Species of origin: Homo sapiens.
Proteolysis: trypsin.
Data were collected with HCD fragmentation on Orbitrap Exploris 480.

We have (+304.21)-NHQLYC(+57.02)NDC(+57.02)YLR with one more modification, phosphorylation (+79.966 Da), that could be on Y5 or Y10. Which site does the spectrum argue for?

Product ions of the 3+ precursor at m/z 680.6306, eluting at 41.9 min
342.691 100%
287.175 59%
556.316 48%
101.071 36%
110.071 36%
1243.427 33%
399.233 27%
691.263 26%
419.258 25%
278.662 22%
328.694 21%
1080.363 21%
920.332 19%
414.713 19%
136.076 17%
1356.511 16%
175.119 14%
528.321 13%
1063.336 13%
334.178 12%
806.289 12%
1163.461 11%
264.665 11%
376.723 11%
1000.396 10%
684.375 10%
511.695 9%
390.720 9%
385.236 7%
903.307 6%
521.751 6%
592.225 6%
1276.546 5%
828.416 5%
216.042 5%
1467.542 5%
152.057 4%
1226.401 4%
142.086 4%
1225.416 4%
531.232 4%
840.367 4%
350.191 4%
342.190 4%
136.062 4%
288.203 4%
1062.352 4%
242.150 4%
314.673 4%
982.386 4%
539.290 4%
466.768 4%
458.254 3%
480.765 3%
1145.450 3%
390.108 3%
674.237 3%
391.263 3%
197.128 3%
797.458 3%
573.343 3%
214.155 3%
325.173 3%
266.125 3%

Looking at y4 at 691.263, y6 at 920.332 and y7 at 1080.363, the match is with Y10, not with Y5. The answer is Y10, corresponding to (+304.21)-NHQLYC(+57.02)NDC(+57.02)Y(+79.97)LR.

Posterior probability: 99%
Peaks accounted for:
m/z 342.691: b3(2+)
m/z 556.316: b2
m/z 101.071: Imm-Q
m/z 110.071: Imm-H
m/z 1243.427: y8
m/z 399.233: b4(2+)
m/z 691.263: y4
m/z 419.258: b1
m/z 278.662: b2(2+)
m/z 1080.363: y7
m/z 920.332: y6
m/z 136.076: Imm-Y
m/z 1356.511: y9
m/z 175.119: y1
m/z 528.321: a2
m/z 1063.336: y7-NH3
m/z 334.178: b3-NH3(2+)
m/z 806.289: y5
m/z 684.375: b3
m/z 390.720: b4-NH3(2+)
m/z 903.307: y6-NH3
m/z 216.042: Imm-Y(ph)
m/z 1467.542: y10-NH3
m/z 1226.401: y8-NH3
m/z 1225.416: y8-H2O
m/z 531.232: y3
m/z 288.203: y2
m/z 1062.352: y7-H2O
m/z 242.150: int(QL)
m/z 539.290: b2-NH3
m/z 480.765: b5(2+)
m/z 390.108: int(C(+57.02)ND)
m/z 674.237: y4-NH3
m/z 391.263: a1
m/z 797.458: b4
m/z 214.155: int(QL-CO)
m/z 266.125: int(HQ)